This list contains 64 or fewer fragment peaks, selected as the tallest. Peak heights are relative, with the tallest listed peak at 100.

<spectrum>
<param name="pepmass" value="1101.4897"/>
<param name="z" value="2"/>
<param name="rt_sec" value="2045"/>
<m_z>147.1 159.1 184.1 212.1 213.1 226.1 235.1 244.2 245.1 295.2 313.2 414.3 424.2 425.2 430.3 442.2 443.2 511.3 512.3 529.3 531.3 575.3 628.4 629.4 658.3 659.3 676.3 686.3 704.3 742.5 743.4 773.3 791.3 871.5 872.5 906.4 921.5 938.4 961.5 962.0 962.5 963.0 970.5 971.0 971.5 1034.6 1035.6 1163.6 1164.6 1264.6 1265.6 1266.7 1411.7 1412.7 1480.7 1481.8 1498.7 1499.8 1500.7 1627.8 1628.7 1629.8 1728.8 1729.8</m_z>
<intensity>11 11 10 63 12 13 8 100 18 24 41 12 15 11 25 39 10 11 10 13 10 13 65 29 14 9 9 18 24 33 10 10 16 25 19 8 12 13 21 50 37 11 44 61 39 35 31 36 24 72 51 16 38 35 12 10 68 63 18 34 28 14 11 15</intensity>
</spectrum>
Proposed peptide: FDPNTESFTEYENPTWPK [near certain, 99%]
Modified residues: none
Calculated mass: 2200.9589 Da
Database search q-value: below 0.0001
From protein: Lyase (Nmar_1199, A9A5U0)
Organism: Nitrosopumilus maritimus
Measured neutral mass: 2200.965 Da
What each peak is:
m/z 147.1: y1
m/z 159.1: imm. W
m/z 235.1: a2
m/z 244.2: y2
m/z 430.3: y3
m/z 531.3: y4
m/z 575.3: b5
m/z 628.4: y5
m/z 629.4: y5 isotope
m/z 676.3: a6
m/z 686.3: b6-H2O
m/z 704.3: b6
m/z 742.5: y6
m/z 743.4: y6 isotope
m/z 773.3: b7-H2O
m/z 791.3: b7
m/z 871.5: y7
m/z 921.5: b8-NH3
m/z 938.4: b8
m/z 961.5: y16-H2O++
m/z 970.5: y16++
m/z 1034.6: y8
m/z 1163.6: y9
m/z 1164.6: y9 isotope
m/z 1264.6: y10
m/z 1265.6: y10 isotope
m/z 1411.7: y11
m/z 1412.7: y11 isotope
m/z 1480.7: y12-H2O
m/z 1498.7: y12
m/z 1499.8: y12 isotope
m/z 1627.8: y13
m/z 1628.7: y13 isotope
m/z 1728.8: y14

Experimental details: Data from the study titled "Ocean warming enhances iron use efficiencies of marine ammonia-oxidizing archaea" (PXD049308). Sample species: Nitrosopumilus maritimus SCM1. Sample conditions: strain: SCM1; material: whole cells; medium: trace metal clean medium with 1 mM ammonia. The sample was digested using trypsin. MS instrument: Orbitrap Fusion. Expect fragment mass errors of up to 0.5 m/z.